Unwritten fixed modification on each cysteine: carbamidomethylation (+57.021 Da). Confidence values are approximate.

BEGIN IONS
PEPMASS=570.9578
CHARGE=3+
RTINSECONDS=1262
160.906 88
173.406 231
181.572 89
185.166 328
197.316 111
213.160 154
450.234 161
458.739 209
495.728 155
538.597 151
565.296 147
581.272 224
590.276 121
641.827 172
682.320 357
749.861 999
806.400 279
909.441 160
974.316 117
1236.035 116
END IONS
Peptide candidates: {"VLSEHHVNITMSSTR": "99%"}
Mass error: -0.2 ppm
Share of listed intensity explained: 70%
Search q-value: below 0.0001
Protein: Bifunctional (P)ppGpp synthase/hydrolase RelA (relA, A0A0D8FXI1)
Protein positions: 657-671
Neutral mass: 1709.852 Da
Interpreted peaks: 185.166 (a2), 213.160 (b2), 450.234 (y4), 458.739 (b8²⁺), 581.272 (y5), 641.827 (y11²⁺), 682.320 (y6), 749.861 (y13²⁺), 806.400 (y14²⁺), 909.441 (y8)

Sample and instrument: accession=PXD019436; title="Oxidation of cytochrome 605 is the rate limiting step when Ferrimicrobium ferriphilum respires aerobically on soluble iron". The sample was prepared from Ferrimicrobium acidiphilum DSM 19497. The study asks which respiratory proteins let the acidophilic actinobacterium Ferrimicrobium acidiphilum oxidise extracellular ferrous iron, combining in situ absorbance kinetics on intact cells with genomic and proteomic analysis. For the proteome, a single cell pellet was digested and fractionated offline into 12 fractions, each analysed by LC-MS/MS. Sample details: strain: DSM 19497; material: cells. The proteins had been digested by trypsin. Fragment spectra were generated by HCD and measured on Orbitrap Fusion.